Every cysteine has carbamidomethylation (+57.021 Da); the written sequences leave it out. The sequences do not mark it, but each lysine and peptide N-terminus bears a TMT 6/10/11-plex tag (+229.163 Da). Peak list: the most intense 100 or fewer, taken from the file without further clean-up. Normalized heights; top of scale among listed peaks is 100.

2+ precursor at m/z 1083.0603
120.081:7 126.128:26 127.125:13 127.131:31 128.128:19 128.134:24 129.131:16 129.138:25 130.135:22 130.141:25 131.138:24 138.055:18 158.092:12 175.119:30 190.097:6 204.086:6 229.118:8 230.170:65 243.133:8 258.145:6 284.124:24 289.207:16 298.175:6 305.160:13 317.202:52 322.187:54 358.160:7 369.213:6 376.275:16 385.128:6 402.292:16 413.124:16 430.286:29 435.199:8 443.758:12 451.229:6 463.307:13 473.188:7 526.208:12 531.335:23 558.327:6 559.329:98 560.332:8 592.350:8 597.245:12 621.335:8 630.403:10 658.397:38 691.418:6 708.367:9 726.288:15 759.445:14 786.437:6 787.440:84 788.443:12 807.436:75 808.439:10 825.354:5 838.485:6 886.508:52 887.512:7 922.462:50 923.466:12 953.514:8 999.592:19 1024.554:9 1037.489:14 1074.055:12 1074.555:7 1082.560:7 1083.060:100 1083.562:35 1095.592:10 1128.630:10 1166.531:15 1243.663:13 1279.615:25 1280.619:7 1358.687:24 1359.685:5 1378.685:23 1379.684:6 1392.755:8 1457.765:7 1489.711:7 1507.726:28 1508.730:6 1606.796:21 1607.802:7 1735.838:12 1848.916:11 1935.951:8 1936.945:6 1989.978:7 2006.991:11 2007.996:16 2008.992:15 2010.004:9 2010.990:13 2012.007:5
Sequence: SLEVEVLEDDVSAVEFR (very strong)
Mods: only the fixed ones
Theoretical neutral mass: 2164.1102 Da
Share of listed intensity explained: 81%
Measured neutral mass: 2164.106 Da
Residues the ladder does not order: A13-V14
Marked peaks: 120.081: Imm-F, 126.128: tag reporter, 127.125: tag reporter, 127.131: tag reporter, 128.128: tag reporter, 128.134: tag reporter, 129.131: tag reporter, 129.138: tag reporter, 130.135: tag reporter, 130.141: tag reporter, 131.138: tag reporter, 158.092: y1-NH3, 175.119: y1, 229.118: int(EV), 230.170: cleaved tag, 243.133: int(LE), 258.145: int(VSA), 289.207: a1, 305.160: y2-NH3, 317.202: b1, 322.187: y2, 358.160: int(EVE), 402.292: a2, 430.286: b2, 451.229: y3, 473.188: int(LEDD), 531.335: a3, 559.329: b3, 560.332: b3 13C, 621.335: y5, 630.403: a4, 658.397: b4, 708.367: y6, 759.445: a5, 787.440: b5, 788.443: b5 13C, 807.436: y7, 808.439: y7 13C, 886.508: b6, 887.512: b6 13C, 922.462: y8, 923.466: y8 13C, 999.592: b7, 1037.489: y9, 1074.055: prec-H2O++, 1074.555: prec-H2O++ 13C, 1083.060: prec++, 1083.562: prec++ 13C, 1128.630: b8, 1166.531: y10, 1243.663: b9, 1279.615: y11, 1280.619: y11 13C, 1358.687: b10, 1359.685: b10 13C, 1378.685: y12, 1379.684: y12 13C, 1457.765: b11, 1489.711: y13-H2O, 1507.726: y13, 1508.730: y13 13C, 1606.796: y14, 1607.802: y14 13C, 1735.838: y15, 1848.916: y16

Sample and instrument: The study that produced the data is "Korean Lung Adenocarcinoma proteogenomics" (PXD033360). The sample was prepared from Homo sapiens. Sample details: material: lung tissue; clinical group: never-smoker lung adenocarcinoma without EGFR or ALK alteration; extract: tryptic peptides, high-pH reversed-phase fraction, global proteome; fraction: 10. The enzyme used for digestion was trypsin. Spectra were acquired by HCD fragmentation; the instrument was Q Exactive.